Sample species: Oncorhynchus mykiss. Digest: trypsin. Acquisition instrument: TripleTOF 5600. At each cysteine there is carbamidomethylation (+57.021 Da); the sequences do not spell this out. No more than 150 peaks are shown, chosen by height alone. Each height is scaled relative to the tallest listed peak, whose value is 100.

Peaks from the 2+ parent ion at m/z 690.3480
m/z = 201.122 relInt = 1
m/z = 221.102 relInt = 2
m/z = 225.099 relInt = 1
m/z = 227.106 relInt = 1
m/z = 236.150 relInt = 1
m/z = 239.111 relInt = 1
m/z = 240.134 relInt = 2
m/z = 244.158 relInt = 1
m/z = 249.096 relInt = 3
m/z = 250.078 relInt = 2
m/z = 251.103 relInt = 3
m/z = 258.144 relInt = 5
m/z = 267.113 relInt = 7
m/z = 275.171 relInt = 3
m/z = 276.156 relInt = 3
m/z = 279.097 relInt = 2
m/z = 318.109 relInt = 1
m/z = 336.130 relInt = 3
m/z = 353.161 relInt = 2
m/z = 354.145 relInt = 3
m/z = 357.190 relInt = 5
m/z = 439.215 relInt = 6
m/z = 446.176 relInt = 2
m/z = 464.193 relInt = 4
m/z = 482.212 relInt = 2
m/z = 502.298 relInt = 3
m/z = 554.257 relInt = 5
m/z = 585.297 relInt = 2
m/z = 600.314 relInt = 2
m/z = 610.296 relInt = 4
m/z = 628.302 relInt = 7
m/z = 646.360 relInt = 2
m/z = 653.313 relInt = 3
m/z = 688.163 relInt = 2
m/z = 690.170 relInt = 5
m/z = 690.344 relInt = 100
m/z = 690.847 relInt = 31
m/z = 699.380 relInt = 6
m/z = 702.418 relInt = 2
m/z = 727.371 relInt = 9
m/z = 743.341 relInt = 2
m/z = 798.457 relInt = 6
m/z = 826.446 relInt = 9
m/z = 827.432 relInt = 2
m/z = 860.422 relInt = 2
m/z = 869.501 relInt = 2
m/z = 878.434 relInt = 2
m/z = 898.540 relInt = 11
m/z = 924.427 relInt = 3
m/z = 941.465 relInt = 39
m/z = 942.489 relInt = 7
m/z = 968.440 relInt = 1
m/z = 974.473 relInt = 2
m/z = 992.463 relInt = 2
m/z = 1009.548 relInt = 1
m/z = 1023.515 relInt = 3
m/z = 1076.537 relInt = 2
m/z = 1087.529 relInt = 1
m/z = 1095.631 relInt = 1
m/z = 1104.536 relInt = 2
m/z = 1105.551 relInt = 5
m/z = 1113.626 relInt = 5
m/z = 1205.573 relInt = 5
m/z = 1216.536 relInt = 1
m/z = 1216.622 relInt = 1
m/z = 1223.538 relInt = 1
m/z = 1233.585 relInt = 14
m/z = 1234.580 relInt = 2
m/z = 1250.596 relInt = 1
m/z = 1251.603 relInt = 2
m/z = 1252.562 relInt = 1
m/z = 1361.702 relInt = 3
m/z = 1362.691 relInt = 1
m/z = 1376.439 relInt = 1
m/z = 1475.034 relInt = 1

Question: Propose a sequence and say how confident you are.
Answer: RAEPSSVVDYEK
Estimated probability: 0.99

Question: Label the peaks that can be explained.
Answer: internal DY-CO = 251.10; y2-H2O = 258.14; y2 = 276.16; internal DY = 279.10; b3 = 357.19; y3 = 439.22; y4 = 554.26; a6 = 600.31; b6-H2O = 610.30; b6 = 628.30; y5 = 653.31; prec(2+) = 690.34; prec(2+)+i = 690.85; a7 = 699.38; b7 = 727.37; b8 = 826.45; b9-NH3 = 924.43; b9 = 941.47; y9 = 1023.52; a10 = 1076.54; b10 = 1104.54; y11-H2O = 1205.57; b11-NH3 = 1216.54; b11 = 1233.59; b11+i = 1234.58

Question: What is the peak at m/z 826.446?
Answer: It is b8 at m/z 826.446: the first 8 residues (RAEPSSVV), charge 1+.

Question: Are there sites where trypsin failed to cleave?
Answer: 1, C-terminal to R1.